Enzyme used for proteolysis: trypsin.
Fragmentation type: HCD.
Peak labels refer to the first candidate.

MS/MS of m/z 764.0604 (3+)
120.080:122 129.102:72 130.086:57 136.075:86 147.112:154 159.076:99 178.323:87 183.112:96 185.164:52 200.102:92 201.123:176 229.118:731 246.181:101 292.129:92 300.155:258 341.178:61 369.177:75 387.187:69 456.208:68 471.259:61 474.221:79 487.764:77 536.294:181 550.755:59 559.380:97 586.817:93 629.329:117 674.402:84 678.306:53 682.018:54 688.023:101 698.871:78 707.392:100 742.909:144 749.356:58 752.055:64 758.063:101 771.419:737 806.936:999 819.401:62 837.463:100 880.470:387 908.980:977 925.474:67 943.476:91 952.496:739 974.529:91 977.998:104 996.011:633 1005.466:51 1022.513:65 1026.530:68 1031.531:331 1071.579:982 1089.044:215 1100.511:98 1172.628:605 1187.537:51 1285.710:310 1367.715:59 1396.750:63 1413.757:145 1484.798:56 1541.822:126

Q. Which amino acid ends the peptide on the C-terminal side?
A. It is lysine (K).

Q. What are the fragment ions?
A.
* 120.08 = imm F
* 129.10 = y1-18
* 130.09 = y1-17
* 136.08 = imm Y
* 147.11 = y1
* 159.08 = int. AS
* 200.10 = int. AQ
* 201.12 = a2
* 229.12 = b2
* 246.18 = y2
* 292.13 = int. SGF
* 300.16 = b3
* 369.18 = b4-18
* 387.19 = b4
* 456.21 = b5-18
* 474.22 = b5
* 487.76 = y8^2+
* 536.29 = y9^2+
* 559.38 = y5
* 586.82 = y10^2+
* 674.40 = y6
* 678.31 = b7
* 688.02 = y20^3+
* 698.87 = y12-17^2+
* 707.39 = y12^2+
* 742.91 = y13^2+
* 758.06 = precursor-18^3+
* 771.42 = y14^2+
* 806.94 = y15^2+
* 837.46 = y7
* 880.47 = y16^2+
* 908.98 = y17^2+
* 952.50 = y18^2+
* 974.53 = y8
* 996.01 = y19^2+
* 1005.47 = b11
* 1031.53 = y20^2+
* 1071.58 = y9
* 1089.04 = y21^2+
* 1172.63 = y10
* 1285.71 = y11
* 1396.75 = y12-17
* 1413.76 = y12
* 1484.80 = y13
* 1541.82 = y14

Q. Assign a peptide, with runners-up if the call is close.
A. LDASSGFAGAQITPHYDSLLVK [very strong]